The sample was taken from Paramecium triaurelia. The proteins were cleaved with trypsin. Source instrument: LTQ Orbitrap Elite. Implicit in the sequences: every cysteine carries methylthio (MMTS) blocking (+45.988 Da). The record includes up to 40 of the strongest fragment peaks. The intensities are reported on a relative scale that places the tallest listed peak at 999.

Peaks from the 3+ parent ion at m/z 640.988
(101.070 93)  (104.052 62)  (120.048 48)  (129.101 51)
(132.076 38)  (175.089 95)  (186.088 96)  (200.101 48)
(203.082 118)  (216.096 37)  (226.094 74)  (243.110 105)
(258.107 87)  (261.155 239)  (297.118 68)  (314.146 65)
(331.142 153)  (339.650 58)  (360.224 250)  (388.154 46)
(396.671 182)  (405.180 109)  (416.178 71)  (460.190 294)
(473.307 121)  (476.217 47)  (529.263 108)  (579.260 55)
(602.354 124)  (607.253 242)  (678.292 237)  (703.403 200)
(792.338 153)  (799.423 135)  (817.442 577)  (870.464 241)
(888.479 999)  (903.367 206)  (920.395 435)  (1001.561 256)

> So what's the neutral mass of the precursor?
1919.942 Da, obtained as 3 × (m/z − 1.00728).

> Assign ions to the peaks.
261.155 y2 +NK; 360.224 y3 +V; 473.307 y4 +I; 602.354 y5 +E; 703.403 y6 +T; 817.442 y7 +N; 888.479 y8 +A; 1001.561 y9 +L; 203.082 b2 +MA; 331.142 b3 +Q; 460.190 b4 +E; 607.253 b5 +F; 678.292 b6 +A; 792.338 b7 +N; 920.395 b8 +Q; 129.101 y1-18; 799.423 y7-18; 870.464 y8-18; 903.367 b8-17; 175.089 a2; 579.260 a5; 186.088 internal-AN; 200.101 internal-AQ; 216.096 internal-NT; 243.110 internal-NQ; 258.107 internal-QE; 314.146 internal-ANQ; 416.178 internal-ANTE; 476.217 internal-AQEF; 101.070 imm. Q; 104.052 imm. M

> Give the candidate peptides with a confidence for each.
MAQEFANQLANTEIVNK 99%

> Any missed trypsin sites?
No missed sites.

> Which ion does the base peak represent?
That peak, m/z 888.479, is y8: the last 8 residues (ANTEIVNK), charge 1+.